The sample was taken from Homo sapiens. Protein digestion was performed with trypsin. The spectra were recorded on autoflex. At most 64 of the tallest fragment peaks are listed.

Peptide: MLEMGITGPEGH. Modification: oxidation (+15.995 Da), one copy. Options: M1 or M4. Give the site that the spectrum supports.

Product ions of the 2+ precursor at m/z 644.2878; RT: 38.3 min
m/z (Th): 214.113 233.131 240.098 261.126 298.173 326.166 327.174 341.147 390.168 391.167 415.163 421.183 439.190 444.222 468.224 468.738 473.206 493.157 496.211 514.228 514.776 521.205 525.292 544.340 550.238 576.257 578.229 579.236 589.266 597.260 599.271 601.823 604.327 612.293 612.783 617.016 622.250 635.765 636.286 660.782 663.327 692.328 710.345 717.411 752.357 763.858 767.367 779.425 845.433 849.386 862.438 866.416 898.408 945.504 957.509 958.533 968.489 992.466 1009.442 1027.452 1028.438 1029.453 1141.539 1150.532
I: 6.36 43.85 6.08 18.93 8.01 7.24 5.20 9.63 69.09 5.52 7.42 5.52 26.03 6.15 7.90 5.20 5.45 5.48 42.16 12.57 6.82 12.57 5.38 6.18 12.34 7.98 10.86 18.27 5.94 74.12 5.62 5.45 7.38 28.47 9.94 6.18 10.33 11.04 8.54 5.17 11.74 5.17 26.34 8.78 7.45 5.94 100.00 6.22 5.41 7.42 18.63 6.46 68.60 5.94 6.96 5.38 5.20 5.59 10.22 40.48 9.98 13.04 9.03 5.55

The assignment to M1 agrees with b(3) at 390.168, y(9) at 898.408 and y(10) at 1027.452, while the assignment to M4 does not. M1 bears the modification, and the peptide is M[Oxidation]LEMGITGPEGH.

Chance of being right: 99%
Annotation: 233.131 (a(2)) | 261.126 (b(2)) | 341.147 (int GPEG) | 390.168 (b(3)) | 421.183 (y(4)-H2O) | 439.190 (y(4)) | 496.211 (y(5)) | 514.228 (y(10)++) | 521.205 (b(4)) | 550.238 (a(5)) | 578.229 (b(5)) | 597.260 (y(6)) | 612.293 (parent-CH4SO++) | 692.328 (y(7)-H2O) | 710.345 (y(7)) | 767.367 (y(8)) | 849.386 (b(8)) | 898.408 (y(9)) | 1009.442 (y(10)-H2O) | 1027.452 (y(10))